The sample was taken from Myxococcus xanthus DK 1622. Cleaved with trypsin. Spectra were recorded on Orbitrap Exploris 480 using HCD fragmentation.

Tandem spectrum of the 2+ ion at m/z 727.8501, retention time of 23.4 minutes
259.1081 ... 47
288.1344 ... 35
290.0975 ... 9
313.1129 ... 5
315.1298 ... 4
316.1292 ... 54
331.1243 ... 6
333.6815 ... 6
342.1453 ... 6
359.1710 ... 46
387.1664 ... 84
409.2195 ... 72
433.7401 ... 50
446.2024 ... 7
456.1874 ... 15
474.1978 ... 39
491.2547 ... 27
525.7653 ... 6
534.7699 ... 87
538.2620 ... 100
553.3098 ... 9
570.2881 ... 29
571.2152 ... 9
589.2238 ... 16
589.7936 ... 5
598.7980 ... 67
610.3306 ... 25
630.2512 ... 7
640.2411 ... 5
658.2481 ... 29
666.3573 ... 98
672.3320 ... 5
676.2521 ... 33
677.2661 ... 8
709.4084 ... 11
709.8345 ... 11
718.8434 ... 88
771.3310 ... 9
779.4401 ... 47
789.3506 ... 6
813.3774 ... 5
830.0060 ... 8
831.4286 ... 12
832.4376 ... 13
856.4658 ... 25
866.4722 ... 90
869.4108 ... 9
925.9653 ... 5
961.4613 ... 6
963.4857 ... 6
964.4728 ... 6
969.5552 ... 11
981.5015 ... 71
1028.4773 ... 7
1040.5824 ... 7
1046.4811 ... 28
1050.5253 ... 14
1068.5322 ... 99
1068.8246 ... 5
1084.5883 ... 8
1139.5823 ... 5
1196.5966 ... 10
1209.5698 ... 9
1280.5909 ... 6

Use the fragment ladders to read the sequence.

With m/z 727.8501 and charge 2+, the precursor has a neutral mass of 1453.686 Da.

In the y series, reading runs from the C-terminus and begins at water plus a proton (19.018):
y(n) 409.2195: +390.2017 = a gap of unknown composition
y(n) 538.2620: +129.0425 = E
y(n) 666.3573: +128.0953 = K
y(n) 779.4401: +113.0828 = L/I
y(n) 866.4722: +87.0321 = S
y(n) 981.5015: +115.0293 = D
y(n) 1068.5322: +87.0307 = S
y(n) 1196.5966: +128.0644 = a mass that would fit Q, or A + G
Subtracting the last y ion from MH+: 258.10 = a mass that would fit E + E

From a start of one proton (1.007), the b ions read from the N-terminal end:
b2 259.1081: +258.1008 = a mass that would fit E + E
b3 316.1292: +57.0211 = G
b4 387.1664: +71.0372 = A
b5 474.1978: +87.0314 = S
b6 589.2238: +115.0260 = D
b7 676.2521: +87.0283 = S
b(n) 1046.4811: +370.2290 = a gap of unknown composition
b(n) 1280.5909: +234.1098 = a mass that would fit A + Y, or F + S, or H + P
End of the b ladder to MH+ - H2O: 156.09 = R

Together the steps give [258.1008 Da]GASDSLKE[234.1098 Da]R, with each open stretch written as its mass. L = Leu or Ile.

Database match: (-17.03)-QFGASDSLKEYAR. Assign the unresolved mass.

258.1008 Da is (-17.03)-QF, whose residues add up to 258.100.
234.1098 Da is YA, whose residues add up to 234.100.
The whole peptide comes to 1453.684 Da, against 1453.686 measured.

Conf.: very strong
Interpreted peaks:
y3	409.2195
y4	538.2620
y5	666.3573
y6	779.4401
y7	866.4722
y7^2+	433.7401
y8	981.5015
y8^2+	491.2547
y9	1068.5322
y9^2+	534.7699
y10^2+	570.2881
y11	1196.5966
y11^2+	598.7980
y12^2+	672.3320
b2	259.1081
b3	316.1292
b4	387.1664
b5	474.1978
b6	589.2238
b7	676.2521
b10	1046.4811
b12	1280.5909
y8-H2O	963.4857
y8-NH3	964.4728
y9-H2O	1050.5253
y9-H2O^2+	525.7653
y11-H2O^2+	589.7936
b5-H2O	456.1874
b6-H2O	571.2152
b7-H2O	658.2481
b8-H2O	771.3310
b10-H2O	1028.4773
a3	288.1344
a4	359.1710
a5	446.2024
prec-H2O^2+	718.8434
int SDS	290.0975
int GASD	331.1243
Probably mixed in: TADQAIFVGPPPSR [z=2] - y5 553.3098, y6 610.3306, y8 856.4658, y9 969.5552, y10 1040.5824